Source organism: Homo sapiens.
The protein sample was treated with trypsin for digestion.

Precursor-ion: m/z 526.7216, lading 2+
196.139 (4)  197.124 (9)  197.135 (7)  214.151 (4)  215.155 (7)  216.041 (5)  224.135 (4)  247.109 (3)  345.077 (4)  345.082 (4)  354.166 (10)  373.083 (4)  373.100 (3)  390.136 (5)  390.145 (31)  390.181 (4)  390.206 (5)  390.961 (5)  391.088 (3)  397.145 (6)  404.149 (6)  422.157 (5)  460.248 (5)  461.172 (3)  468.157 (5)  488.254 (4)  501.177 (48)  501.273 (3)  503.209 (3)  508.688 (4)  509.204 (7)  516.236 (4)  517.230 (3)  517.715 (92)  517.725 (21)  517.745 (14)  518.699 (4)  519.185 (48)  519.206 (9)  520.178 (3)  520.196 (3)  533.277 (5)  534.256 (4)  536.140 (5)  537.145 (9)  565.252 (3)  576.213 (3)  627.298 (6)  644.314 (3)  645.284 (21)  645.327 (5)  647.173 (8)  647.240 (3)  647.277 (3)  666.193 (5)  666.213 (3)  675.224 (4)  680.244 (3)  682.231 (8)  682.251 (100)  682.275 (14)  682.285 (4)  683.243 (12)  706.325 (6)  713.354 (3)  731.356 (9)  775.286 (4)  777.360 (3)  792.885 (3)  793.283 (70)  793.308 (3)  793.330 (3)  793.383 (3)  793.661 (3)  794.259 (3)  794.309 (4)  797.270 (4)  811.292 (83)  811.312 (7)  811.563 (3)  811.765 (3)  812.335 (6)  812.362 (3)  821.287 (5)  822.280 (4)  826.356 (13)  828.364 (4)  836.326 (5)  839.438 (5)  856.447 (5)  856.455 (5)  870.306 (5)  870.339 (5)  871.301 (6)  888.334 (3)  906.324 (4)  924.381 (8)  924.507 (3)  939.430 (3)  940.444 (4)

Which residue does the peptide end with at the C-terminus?
K = lysine.

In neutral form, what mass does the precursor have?
In daltons, 1051.429, from (m/z − 1.00728) × 2.

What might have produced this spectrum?
QIEYEY[Phospho]K
Conf.: 99%

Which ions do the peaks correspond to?
682.251: y4+, 517.715: parent-H2O++, 811.292: y5+, 793.283: y5-H2O+, 501.177: y3-H2O+, 519.185: y3+, 390.145: y2+, 645.284: b5-H2O+, 354.166: b3-NH3+, 924.381: y6+, 404.149: internal EYE-H2O, 397.145: y5-H2O++, 216.041: imm. Y(ph), 422.157: internal EYE, 536.140: internal YEY[Phospho], 534.256: b4+, 906.324: b6+, 373.083: internal EY[Phospho], 345.082: internal EY[Phospho]-CO, 517.230: b4-NH3+, 794.259: y5-NH3+

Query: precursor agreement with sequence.
The m/z should be 526.7204 in theory, so the error is +2.2 ppm.